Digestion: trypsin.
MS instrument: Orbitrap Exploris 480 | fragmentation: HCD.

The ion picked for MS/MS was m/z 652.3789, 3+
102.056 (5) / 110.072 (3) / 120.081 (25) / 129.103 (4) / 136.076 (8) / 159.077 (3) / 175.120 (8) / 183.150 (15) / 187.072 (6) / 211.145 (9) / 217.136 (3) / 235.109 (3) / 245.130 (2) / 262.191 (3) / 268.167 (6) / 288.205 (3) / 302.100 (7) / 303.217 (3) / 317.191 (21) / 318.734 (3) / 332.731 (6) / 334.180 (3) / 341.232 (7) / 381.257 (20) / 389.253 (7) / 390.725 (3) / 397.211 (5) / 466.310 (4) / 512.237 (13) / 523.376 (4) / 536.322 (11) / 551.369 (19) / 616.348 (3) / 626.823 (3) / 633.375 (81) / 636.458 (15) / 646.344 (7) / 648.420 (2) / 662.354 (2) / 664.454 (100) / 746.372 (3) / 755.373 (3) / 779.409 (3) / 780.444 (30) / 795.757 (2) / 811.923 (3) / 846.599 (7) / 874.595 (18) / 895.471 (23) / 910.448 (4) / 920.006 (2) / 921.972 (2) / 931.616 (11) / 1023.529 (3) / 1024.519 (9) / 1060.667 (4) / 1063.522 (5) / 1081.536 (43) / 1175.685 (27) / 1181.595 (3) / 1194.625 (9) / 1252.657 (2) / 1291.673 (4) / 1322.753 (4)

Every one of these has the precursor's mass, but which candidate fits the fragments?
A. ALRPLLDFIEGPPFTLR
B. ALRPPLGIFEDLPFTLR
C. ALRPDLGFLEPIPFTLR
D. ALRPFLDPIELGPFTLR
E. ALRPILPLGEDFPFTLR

It's E: ALRPILPLGEDFPFTLR.

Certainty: 0.99
Assignments:
102.056,E immonium
120.081,F immonium
159.077,int GE-CO
175.120,y1
183.150,int PI-CO
187.072,int GE
211.145,int PI
217.136,int FP-CO
245.130,int FP
268.167,int PLG
288.205,y2
302.100,int GED
317.191,y5(2+)
332.731,b6(2+)
341.232,b3
381.257,b7(2+)
389.253,y3
390.725,y6(2+)
397.211,int PLGE
466.310,b9(2+)
512.237,int PLGED
523.376,a5
536.322,y4
551.369,b5
616.348,y5-NH3
633.375,y5
636.458,a6
646.344,y11(2+)
664.454,b6
780.444,y6
846.599,a8
874.595,b8
895.471,y7
931.616,b9
1024.519,y8
1060.667,b10
1063.522,y9-H2O
1081.536,y9
1175.685,b11
1194.625,y10
1291.673,y11
1322.753,b12